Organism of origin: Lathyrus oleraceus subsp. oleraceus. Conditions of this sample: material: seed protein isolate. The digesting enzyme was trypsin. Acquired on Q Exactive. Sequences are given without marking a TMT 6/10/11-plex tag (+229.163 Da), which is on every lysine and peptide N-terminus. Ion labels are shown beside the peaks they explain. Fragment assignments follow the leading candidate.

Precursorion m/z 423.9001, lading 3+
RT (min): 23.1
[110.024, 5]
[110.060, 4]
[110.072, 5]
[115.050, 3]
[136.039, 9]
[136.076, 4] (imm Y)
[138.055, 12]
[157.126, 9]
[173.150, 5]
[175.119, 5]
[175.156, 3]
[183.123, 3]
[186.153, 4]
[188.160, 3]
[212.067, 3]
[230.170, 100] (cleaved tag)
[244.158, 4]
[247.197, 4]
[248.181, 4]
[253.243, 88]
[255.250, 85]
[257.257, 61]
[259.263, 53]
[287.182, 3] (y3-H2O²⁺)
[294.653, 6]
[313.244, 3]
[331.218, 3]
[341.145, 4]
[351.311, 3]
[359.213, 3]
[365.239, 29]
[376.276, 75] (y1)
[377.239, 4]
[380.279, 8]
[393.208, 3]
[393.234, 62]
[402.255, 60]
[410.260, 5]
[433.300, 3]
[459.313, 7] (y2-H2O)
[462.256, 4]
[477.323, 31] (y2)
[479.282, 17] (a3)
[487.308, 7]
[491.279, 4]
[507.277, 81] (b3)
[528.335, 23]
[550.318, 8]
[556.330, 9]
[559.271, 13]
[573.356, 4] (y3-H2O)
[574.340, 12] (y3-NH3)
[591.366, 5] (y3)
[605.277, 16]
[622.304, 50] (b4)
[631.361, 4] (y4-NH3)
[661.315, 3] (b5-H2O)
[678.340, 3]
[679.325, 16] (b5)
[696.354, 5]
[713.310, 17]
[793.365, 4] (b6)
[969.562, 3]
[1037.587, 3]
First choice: GYGDGNTK
Chance of being right: 0.98
Next best: none
Mods: only the fixed ones | Chemical formula: C49[13C]8H90N12[15N]2O18 | Matched intensity: 38% | Backbone bonds with an ion: 5 of 7 | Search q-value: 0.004